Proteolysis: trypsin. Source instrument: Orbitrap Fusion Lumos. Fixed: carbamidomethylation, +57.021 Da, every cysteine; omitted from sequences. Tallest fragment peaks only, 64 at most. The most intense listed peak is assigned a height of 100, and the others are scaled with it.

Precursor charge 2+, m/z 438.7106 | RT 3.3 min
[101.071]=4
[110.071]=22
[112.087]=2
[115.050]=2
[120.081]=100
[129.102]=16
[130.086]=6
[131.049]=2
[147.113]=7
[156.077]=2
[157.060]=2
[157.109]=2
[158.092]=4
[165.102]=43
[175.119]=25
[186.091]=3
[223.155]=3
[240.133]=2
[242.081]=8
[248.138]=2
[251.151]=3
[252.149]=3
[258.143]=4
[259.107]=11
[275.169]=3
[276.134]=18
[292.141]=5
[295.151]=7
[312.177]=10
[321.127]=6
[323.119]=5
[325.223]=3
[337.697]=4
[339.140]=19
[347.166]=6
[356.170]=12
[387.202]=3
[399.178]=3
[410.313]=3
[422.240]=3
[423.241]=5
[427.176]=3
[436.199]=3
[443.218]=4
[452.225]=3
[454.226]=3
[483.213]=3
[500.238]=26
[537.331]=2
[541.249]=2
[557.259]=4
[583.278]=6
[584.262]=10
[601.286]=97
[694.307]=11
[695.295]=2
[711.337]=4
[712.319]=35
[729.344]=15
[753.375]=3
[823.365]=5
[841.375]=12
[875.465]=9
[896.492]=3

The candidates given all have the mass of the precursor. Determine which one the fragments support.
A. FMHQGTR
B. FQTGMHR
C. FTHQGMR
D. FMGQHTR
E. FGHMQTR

B (FQTGMHR). The counts of b and y ions that match are 2 for A, 7 for B, 2 for C, 2 for D and 2 for E.

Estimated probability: 99%
Labelled peaks:
- Q immonium, 101.071
- H immonium, 110.071
- R-NH3 immonium, 112.087
- F immonium, 120.081
- y1-H2O, 157.109
- y1-NH3, 158.092
- y1, 175.119
- a2, 248.138
- b2-NH3, 259.107
- b2, 276.134
- y5-H2O²⁺, 292.141
- y2-NH3, 295.151
- y2, 312.177
- y6-H2O²⁺, 356.170
- internal-TGMH, 427.176
- y3, 443.218
- y4-NH3, 483.213
- y4, 500.238
- y5-H2O, 583.278
- y5-NH3, 584.262
- y5, 601.286
- y6-H2O, 711.337
- y6-NH3, 712.319
- y6, 729.344